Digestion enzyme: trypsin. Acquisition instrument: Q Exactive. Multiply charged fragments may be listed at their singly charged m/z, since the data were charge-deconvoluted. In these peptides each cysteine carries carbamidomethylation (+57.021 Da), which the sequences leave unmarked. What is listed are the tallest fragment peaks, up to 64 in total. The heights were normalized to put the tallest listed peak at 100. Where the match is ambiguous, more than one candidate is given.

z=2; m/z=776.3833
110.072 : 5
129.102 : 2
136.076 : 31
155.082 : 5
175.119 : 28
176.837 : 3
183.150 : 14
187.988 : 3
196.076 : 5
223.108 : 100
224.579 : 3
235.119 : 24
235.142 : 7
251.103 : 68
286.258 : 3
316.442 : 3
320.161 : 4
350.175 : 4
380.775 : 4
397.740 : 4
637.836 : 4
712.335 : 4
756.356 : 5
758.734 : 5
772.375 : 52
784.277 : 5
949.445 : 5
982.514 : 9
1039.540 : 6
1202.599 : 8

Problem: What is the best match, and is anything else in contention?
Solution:
1. SYVYGPIPHTFDR | almost certain, 99%

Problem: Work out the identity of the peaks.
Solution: 110.072 = immonium H, 136.076 = immonium Y, 155.082 = int(GP), 175.119 = y1, 223.108 = a2, 235.119 = int(PH), 251.103 = b2, 320.161 = int(VYG), 350.175 = b3, 772.375 = y6, 982.514 = y8, 1039.540 = y9, 1202.599 = y10

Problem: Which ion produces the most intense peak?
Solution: m/z 223.108 is identified as a2, representing the first 2 residues (SY), charge 1+, minus CO.